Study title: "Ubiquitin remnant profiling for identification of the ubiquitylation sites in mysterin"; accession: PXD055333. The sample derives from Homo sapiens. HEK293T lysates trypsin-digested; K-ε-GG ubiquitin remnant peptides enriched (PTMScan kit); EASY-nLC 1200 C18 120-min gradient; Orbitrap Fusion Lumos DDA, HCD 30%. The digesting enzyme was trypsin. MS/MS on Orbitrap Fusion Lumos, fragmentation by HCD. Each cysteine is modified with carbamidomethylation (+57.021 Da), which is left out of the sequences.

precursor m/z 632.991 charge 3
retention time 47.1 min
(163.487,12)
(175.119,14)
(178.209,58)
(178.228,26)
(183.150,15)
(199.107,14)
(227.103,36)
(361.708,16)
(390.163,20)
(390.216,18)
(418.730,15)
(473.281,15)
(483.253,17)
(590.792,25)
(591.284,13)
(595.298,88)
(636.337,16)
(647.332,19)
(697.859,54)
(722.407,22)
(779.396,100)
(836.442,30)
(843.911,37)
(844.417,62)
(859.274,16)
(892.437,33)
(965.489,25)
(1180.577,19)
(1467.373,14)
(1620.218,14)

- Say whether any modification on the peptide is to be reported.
  Yes. What should be reported: a diglycine remnant of ubiquitin on K15.

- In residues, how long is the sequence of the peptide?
  A total of 16 residues.

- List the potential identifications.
  * LPEYTLSQEGGPAHK[GG]R, high

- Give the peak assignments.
  y1 = 175.119 | y5 = 722.407 | y5(2+) = 361.708 | y6(2+) = 390.216 | y7 = 836.442 | y7(2+) = 418.730 | y8 = 965.489 | y8(2+) = 483.253 | y10 = 1180.577 | y10(2+) = 590.792 | y11(2+) = 647.332 | y12(2+) = 697.859 | y13(2+) = 779.396 | y14(2+) = 843.911 | y15(2+) = 892.437 | y15(3+) = 595.298 | a2 = 183.150 | internal PE-CO = 199.107 | internal PE = 227.103 | internal PEY = 390.163 | y14(2+) isotope = 844.417